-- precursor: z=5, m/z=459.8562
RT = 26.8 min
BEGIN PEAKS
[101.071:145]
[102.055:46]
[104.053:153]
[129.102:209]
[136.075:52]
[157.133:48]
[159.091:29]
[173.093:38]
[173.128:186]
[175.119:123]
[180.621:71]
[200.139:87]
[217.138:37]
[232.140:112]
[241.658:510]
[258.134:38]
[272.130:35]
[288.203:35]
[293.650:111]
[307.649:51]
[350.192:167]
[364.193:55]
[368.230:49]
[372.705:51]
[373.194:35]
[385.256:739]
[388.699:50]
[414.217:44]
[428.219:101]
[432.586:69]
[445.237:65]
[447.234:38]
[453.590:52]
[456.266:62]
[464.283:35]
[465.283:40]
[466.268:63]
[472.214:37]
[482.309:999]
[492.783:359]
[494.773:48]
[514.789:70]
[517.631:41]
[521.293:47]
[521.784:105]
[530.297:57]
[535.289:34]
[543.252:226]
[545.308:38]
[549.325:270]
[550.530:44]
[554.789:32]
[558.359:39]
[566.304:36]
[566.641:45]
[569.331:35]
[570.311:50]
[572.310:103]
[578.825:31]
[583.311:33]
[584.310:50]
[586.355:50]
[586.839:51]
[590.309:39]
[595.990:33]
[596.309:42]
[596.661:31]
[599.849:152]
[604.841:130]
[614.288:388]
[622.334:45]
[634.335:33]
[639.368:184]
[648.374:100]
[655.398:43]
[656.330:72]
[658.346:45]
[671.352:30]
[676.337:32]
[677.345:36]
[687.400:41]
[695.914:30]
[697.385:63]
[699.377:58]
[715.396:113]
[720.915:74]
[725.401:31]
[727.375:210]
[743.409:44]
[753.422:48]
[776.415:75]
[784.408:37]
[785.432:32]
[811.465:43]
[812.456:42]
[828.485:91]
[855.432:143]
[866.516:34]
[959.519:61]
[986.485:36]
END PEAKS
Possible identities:
#1 AGREEALQMLEKKDTLPPIR (0.99)
Modified residues: none
Monoisotopic mass: 2294.2417 Da
Precursor mass error: +1.3 ppm
Explained intensity: 45%
Source protein: Thioredoxin domain (Amuc_1841, B2UN47)
Residues: 240-259
Organism: Akkermansia muciniphila
Stretches of unproven order: A1-E5, L10-K13, D14-L16
Interpreted peaks:
mz,ion
101.071,a(2)+
102.055,immonium E
104.053,immonium M
175.119,y(1)+
241.658,y(4)++
272.130,b(5)++
288.203,y(2)+
307.649,b(6)++
364.193,b(7)++
368.230,y(3)-NH3+
385.256,y(3)+
428.219,b(8)++
465.283,y(4)-NH3+
472.214,internal GREE
482.309,y(4)+
543.252,b(5)+
614.288,b(6)+
655.398,y(11)++
699.377,a(7)+
720.915,y(12)++
727.375,b(7)+
811.465,y(7)+
855.432,b(8)+

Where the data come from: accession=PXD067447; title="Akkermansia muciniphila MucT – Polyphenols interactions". The specimen is from Akkermansia muciniphila ATCC BAA-835. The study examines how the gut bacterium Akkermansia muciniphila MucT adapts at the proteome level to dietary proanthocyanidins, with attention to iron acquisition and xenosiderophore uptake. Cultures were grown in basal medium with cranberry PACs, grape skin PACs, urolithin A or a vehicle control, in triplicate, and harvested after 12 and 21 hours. Recorded for this sample: strain: MucT (ATCC BAA-835); material: cells; medium: basal medium; treatment: vehicle control; time: 12 h. Digestion enzyme: trypsin. MS2 spectra: HCD, acquired on Orbitrap Exploris 480.